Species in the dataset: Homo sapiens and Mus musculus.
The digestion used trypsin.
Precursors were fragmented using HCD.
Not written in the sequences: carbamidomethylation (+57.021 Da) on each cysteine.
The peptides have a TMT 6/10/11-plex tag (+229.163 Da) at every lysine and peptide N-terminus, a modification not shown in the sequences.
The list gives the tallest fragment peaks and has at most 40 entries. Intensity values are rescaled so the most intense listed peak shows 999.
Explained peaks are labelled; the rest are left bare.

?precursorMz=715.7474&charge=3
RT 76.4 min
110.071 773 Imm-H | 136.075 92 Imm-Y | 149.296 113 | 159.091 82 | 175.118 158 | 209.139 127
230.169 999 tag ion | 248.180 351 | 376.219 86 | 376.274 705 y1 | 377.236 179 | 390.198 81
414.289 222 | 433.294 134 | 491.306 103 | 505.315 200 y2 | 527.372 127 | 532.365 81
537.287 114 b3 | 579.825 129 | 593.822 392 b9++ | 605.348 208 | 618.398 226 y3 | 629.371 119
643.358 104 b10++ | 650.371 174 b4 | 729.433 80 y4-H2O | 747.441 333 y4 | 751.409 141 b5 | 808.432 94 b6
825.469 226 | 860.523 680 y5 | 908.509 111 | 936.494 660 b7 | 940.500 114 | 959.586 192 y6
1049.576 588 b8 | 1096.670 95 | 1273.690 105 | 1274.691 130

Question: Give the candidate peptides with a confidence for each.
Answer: YGSLTGQLHVIELEK
Est. probability: 99%